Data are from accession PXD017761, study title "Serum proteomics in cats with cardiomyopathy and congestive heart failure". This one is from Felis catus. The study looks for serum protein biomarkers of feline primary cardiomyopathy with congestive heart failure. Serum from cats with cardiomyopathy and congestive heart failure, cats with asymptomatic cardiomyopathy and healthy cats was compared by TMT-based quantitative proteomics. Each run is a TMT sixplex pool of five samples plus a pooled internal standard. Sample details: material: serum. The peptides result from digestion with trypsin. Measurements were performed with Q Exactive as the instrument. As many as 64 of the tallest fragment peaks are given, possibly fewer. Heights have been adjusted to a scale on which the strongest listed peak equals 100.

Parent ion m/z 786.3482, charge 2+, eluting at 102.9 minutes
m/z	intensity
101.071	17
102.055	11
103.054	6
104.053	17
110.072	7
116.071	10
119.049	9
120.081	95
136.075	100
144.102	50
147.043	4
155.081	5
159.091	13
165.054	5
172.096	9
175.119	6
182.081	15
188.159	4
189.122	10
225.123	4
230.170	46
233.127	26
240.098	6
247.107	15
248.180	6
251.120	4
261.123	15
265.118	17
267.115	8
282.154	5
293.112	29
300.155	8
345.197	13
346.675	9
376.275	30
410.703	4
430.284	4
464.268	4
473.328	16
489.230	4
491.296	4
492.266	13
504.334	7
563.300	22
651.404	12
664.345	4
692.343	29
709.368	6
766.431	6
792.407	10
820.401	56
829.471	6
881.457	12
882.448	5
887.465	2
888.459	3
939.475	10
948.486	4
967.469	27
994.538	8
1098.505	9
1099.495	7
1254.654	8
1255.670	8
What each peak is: 182.08 -> y(1), 345.20 -> b(1), 492.27 -> b(2), 563.30 -> b(3), 692.34 -> b(4), 820.40 -> b(5), 967.47 -> b(6), 1098.51 -> b(7), 293.11 -> y(2)-H2O, 464.27 -> a(2), 664.35 -> a(4), 792.41 -> a(5), 939.48 -> a(6), 101.07 -> Imm-Q, 102.06 -> Imm-E, 104.05 -> Imm-M, 120.08 -> Imm-F, 136.08 -> Imm-Y, 230.17 -> cleaved tag
Likeliest peptide: (tmt)-DFAEQFMYEY [0.99]
Monoisotopic mass: 1570.6853 Da
Precursor error: -2.2 ppm
Backbone bonds with an ion: 8 of 9
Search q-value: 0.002
Residues the ladder does not order: Y8-E9